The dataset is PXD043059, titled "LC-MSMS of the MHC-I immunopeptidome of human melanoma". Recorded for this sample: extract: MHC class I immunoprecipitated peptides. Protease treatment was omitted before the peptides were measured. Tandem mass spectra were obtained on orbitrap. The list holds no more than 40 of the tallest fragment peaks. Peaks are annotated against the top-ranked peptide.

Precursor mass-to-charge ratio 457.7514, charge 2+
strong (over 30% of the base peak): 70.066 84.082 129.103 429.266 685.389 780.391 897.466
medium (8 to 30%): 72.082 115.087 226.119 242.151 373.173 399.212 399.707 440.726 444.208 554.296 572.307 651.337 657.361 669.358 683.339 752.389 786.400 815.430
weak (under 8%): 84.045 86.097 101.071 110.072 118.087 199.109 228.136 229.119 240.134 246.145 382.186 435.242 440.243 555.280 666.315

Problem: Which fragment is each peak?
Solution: immonium K-NH3 (84.08); immonium P (70.07); b(7)-NH3 (780.39); immonium V (72.08); b(6) (669.36); b(5)-H2O (554.30); y(6) (657.36); y(7) (786.40); b(7)^2+ (399.21); b(5) (572.31); internal EDKA (444.21); b(3) (373.17); b(2)-H2O (240.13); y(2)-H2O (228.14); y(2)-NH3 (229.12); immonium E-H2O (84.05); y(2) (246.15); b(5)-NH3 (555.28); immonium Q (101.07); y(1) (118.09)

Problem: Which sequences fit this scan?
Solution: KEDKAPQV
How sure: 0.99